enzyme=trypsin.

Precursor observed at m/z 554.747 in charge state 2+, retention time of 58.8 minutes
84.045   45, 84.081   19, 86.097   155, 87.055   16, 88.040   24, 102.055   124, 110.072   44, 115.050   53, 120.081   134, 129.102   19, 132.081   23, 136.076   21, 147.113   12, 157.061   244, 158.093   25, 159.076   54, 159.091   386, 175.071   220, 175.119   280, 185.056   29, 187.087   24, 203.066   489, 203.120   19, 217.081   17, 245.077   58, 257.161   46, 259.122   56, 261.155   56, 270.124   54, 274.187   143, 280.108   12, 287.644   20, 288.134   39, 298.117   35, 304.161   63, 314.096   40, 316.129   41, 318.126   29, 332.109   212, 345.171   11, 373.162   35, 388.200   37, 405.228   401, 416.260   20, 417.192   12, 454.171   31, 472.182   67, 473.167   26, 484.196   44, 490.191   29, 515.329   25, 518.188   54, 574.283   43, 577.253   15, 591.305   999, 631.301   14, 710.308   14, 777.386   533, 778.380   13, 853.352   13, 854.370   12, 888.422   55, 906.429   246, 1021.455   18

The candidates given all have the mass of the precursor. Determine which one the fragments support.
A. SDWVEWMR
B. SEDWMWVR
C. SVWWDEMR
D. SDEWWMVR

(D)
How many b and y ions match? 4 for A, 8 for B, 2 for C and 10 for D.

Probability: 99%
Peak annotations:
591.305 → y4
777.386 → y5
203.066 → b2
405.228 → y3
159.091 → imm. W
175.119 → y1
906.429 → y6
175.071 → a2
332.109 → b3
274.187 → y2
102.055 → imm. E
245.077 → int(DE)
888.422 → y6-H2O
518.188 → b4
257.161 → y2-NH3
84.045 → imm. E-H2O
574.283 → y4-NH3
316.129 → int(EW)
314.096 → b3-H2O
288.134 → int(EW-CO)
388.200 → y3-NH3
373.162 → int(WW)
298.117 → int(EW-H2O)
490.191 → a4
185.056 → b2-H2O
318.126 → int(WM)
158.093 → y1-NH3
88.040 → imm. D
287.644 → y4-NH3^2
1021.455 → y7
217.081 → int(DE-CO)
417.192 → int(WMV)
345.171 → int(WW-CO)